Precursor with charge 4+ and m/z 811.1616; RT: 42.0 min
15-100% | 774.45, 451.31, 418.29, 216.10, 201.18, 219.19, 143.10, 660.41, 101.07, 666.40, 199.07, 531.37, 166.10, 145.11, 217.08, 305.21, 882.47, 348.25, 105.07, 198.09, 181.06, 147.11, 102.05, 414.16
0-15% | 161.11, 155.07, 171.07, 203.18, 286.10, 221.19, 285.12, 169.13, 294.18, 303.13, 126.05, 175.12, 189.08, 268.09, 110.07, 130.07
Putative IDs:
1) [iTRAQ8plex]-LLENPPVSESQSQSESQSQSESQK[iTRAQ8plex] [0.90]
Chemical formula: C120[13C]14H221N37[15N]2O53
Precursor error: -1.1 ppm
Bond coverage: 7 of 23
From protein: Accessory gland protein Acp36DE (Acp36DE, Q9V3R1)
Protein's organism: Drosophila melanogaster
Peak assignments: imm Q = 101.07; imm E = 102.05; int SQS-H2O = 285.12; int PPV = 294.18; int SQS = 303.13; tag ion = 305.21; b1 = 418.29; y1 = 451.31; b2 = 531.37; b3 = 660.41; y3 = 666.40; b4 = 774.45; y5 = 882.47

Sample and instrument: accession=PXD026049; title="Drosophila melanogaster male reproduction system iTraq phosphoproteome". Source species: Drosophila melanogaster. Male reproductive systems (testis, accessory gland, ejaculatory duct and bulb) dissected; proteins extracted, digested, iTRAQ-labelled, phosphopeptides enriched with TiO2; LC-MS/MS on Q Exactive HF. The sample: material: male reproductive system (testis, accessory gland, ejaculatory duct, ejaculatory bulb); extract: TiO2 phosphopeptide enrichment; mixed conditions: Wolbachia wMel-infected and uninfected males, 3 replicates each. Digestion was done with trypsin. Acquisition: HCD on Q Exactive HF.